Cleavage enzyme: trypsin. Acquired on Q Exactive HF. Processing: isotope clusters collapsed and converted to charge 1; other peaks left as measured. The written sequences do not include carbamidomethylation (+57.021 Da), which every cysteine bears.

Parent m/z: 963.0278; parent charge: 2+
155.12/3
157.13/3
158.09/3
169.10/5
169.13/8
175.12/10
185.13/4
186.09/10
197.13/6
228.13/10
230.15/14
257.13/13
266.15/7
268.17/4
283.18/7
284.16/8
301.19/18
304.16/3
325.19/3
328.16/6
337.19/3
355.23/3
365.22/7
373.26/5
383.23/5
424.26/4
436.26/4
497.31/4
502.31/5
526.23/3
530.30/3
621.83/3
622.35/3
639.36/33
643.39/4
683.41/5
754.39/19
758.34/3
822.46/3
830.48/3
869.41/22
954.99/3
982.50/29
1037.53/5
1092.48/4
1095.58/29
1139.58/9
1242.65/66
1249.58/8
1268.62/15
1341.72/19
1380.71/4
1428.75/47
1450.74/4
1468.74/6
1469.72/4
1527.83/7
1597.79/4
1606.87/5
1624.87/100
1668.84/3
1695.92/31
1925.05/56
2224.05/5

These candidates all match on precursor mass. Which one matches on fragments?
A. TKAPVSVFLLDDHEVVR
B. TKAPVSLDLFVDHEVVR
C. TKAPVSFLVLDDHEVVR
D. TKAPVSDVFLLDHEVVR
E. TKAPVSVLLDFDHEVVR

Option: A; peptide: TKAPVSVFLLDDHEVVR.

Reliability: 99%
What each peak is: 175.12 is y1 | 373.26 is y3 | 502.31 is y4 | 639.36 is y5 | 754.39 is y6 | 869.41 is y7 | 982.50 is y8 | 1095.58 is y9 | 1242.65 is y10 | 621.83 is y10^2 | 1341.72 is y11 | 1428.75 is y12 | 1527.83 is y13 | 1624.87 is y14 | 1695.92 is y15 | 230.15 is b2 | 301.19 is b3 | 497.31 is b5 | 683.41 is b7 | 830.48 is b8 | 158.09 is y1-NH3 | 1606.87 is y14-H2O | 283.18 is b3-H2O | 284.16 is b3-NH3 | 1925.05 is p | 169.10 is internal AP | 169.13 is internal PV-CO | 197.13 is internal PV | 268.17 is internal APV | 383.23 is internal PVSV | 530.30 is internal PVSVF | 643.39 is internal PVSVFL